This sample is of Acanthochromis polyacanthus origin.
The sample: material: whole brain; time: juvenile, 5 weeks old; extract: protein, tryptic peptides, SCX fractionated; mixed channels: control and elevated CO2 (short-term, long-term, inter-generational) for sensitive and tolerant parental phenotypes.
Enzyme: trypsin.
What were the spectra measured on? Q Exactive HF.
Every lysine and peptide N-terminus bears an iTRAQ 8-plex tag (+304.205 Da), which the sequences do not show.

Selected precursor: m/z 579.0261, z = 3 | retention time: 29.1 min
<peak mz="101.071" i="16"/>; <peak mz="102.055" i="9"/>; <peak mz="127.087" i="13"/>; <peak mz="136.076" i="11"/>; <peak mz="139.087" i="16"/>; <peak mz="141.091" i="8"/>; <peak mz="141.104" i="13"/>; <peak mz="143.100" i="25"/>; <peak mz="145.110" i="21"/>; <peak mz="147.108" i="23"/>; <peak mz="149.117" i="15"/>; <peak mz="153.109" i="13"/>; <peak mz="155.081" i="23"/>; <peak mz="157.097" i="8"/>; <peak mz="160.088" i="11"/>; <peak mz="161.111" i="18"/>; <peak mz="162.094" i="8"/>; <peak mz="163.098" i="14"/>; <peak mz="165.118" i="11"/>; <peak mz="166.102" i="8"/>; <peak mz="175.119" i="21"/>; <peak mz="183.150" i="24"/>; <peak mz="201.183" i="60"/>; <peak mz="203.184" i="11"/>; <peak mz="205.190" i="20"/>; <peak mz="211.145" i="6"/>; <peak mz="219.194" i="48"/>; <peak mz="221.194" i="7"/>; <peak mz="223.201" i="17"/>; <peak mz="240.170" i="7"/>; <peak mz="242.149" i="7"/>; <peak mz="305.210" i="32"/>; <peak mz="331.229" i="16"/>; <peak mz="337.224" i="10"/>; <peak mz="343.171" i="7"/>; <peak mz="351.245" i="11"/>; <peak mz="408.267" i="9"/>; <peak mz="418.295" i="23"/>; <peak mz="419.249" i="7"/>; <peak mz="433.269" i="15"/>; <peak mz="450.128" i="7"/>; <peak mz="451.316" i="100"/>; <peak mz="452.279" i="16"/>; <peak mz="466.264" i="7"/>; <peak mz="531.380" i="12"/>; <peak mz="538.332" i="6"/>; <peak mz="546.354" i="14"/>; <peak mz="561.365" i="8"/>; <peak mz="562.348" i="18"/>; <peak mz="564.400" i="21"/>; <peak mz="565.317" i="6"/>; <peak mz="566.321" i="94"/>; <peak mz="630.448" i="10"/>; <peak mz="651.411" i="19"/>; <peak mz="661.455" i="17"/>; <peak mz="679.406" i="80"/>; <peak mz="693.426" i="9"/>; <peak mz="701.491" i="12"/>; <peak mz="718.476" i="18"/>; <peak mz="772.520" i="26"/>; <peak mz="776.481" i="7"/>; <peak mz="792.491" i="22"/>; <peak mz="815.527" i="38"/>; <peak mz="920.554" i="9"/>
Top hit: FNIIQPGPIK (confidence 99%)
Modified residues: only the fixed ones; Chemical formula: C68[13C]14H135N19[15N]2O19; Calculated mass: 1734.0653 Da; Bonds covered: 9 of 9; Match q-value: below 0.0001; Observed mass: 1734.056 Da; Order not fixed by the main ion series: none
What each peak is:
451.32 y1
564.40 y2
661.46 y3
331.23 y3^2
718.48 y4
815.53 y5
408.27 y5^2
452.28 b1
566.32 b2
679.41 b3
792.49 b4
920.55 b5
538.33 a2
651.41 a3
101.07 imm(Q)
305.21 tag ion